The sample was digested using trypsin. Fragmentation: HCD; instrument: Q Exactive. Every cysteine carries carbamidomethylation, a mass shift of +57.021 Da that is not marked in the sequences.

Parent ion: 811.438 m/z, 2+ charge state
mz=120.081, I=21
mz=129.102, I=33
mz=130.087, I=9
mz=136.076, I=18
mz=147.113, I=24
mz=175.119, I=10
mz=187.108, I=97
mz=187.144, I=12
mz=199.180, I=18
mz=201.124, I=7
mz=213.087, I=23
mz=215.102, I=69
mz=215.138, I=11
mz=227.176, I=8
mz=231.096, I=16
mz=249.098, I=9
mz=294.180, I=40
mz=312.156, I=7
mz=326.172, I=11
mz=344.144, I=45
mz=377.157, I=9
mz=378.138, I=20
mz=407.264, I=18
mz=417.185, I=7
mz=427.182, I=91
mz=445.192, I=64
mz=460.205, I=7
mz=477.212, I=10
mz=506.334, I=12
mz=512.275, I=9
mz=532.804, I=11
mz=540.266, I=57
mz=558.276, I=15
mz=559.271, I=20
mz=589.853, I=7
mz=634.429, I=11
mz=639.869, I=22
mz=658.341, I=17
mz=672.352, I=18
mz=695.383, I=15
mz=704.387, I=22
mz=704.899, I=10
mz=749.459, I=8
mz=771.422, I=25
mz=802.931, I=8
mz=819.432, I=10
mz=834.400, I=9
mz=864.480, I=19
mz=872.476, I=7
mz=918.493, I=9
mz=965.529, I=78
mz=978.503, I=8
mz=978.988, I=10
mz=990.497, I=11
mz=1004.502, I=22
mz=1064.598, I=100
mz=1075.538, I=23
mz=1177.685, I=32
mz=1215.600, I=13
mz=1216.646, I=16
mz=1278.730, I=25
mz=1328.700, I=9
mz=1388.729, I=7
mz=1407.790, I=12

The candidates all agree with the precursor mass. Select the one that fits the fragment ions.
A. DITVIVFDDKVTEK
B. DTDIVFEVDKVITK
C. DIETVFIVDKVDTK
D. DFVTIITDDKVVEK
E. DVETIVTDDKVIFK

E fits best.

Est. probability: 99%
Ion assignments: 147.113 = y(1), 294.180 = y(2), 407.264 = y(3), 506.334 = y(4), 634.429 = y(5), 749.459 = y(6), 864.480 = y(7), 965.529 = y(8), 1064.598 = y(9), 532.804 = y(9)(2+), 1177.685 = y(10), 1278.730 = y(11), 639.869 = y(11)(2+), 704.387 = y(12)(2+), 215.102 = b(2), 344.144 = b(3), 445.192 = b(4), 558.276 = b(5), 1215.600 = b(11), 1328.700 = b(12), 129.102 = y(1)-H2O, 130.087 = y(1)-NH3, 695.383 = y(12)-H2O(2+), 427.182 = b(4)-H2O, 540.266 = b(5)-H2O, 187.108 = a(2), 802.931 = prec-NH3(2+), 187.144 = int. TI-CO, 201.124 = int. VT, 213.087 = int. ET-H2O, 215.138 = int. TI, 231.096 = int. ET, 460.205 = int. TDDK, 120.081 = F immonium